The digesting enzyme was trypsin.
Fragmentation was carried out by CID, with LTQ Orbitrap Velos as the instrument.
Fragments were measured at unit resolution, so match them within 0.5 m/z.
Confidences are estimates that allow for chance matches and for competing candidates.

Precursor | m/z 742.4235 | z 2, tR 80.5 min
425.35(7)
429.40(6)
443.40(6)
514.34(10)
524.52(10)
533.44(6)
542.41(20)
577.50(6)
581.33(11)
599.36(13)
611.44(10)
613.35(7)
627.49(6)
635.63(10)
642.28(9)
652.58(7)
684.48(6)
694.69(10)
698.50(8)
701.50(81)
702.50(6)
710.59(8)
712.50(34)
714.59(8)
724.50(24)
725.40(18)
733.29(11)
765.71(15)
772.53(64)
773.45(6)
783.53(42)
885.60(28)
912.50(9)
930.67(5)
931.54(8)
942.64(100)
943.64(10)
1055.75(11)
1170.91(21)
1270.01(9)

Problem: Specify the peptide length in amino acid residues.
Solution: 15 residues in total.

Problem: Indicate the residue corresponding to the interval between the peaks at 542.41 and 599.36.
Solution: The residue mass of glycine (G) is 57.02, which matches the gap of 56.95.

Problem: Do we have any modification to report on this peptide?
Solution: No reportable modification.

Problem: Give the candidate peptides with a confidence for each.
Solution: TLVDIGLAPASALDK (confidence 99%)

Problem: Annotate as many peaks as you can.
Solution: 533.44 is y5; 701.50 is y7; 772.53 is y8; 885.60 is y9; 443.40 is y9^2; 942.64 is y10; 1055.75 is y11; 1170.91 is y12; 635.63 is y13^2; 542.41 is b5; 599.36 is b6; 712.50 is b7; 783.53 is b8; 524.52 is b5-18; 581.33 is b6-18; 514.34 is a5; 702.50 is y7 isotope; 773.45 is y8 isotope; 943.64 is y10 isotope

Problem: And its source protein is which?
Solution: Non-haem dioxygenase N-terminal domain-containing protein (MXAN_3878, Q1D5L5), residues 375 to 389.

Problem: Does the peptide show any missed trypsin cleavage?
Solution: It has none.